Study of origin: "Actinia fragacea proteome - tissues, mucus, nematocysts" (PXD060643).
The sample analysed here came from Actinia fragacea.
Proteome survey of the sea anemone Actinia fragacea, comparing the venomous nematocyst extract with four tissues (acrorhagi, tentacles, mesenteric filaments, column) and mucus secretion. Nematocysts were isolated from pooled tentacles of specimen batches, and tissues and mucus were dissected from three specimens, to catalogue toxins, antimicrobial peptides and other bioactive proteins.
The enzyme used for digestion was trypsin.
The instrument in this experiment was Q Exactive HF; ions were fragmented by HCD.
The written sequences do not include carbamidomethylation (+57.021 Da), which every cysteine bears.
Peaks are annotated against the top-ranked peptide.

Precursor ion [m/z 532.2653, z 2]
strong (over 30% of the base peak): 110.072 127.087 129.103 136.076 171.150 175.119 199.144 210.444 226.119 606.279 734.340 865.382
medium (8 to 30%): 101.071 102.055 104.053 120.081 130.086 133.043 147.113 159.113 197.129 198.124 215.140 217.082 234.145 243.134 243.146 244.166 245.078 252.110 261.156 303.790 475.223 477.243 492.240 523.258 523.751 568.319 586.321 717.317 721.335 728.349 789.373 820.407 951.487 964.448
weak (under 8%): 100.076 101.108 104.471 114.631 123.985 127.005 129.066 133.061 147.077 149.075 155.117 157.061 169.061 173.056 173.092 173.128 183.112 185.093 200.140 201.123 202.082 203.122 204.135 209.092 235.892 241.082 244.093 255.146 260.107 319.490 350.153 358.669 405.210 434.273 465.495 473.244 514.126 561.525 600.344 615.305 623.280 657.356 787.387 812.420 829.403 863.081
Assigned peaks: 175.12 = y1, 405.21 = y3, 492.24 = y4, 606.28 = y5, 734.34 = y6, 865.38 = y7, 964.45 = y8, 199.14 = b2, 717.32 = y6-NH3, 358.67 = y6-H2O^2, 171.15 = a2, 523.26 = prec-H2O^2, 523.75 = prec-NH3^2, 101.07 = Q immonium, 102.06 = E immonium, 104.05 = M immonium
ID: VVMQNSTER
Assignment confidence: 99%
Alternative assignments: none
PTMs: none
Elemental formula: C42H74N14O16S
Calculated monoisotopic mass: 1062.5128 Da
Explained intensity: 30%
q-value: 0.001
Source protein: Unconventional myosin-Ie-like isoform X1 (LOC116292178, A0A6P8HFW3)
Protein positions: 196-204
Neutral mass: 1062.516 Da
Order not fixed by the main ion series: T7-E8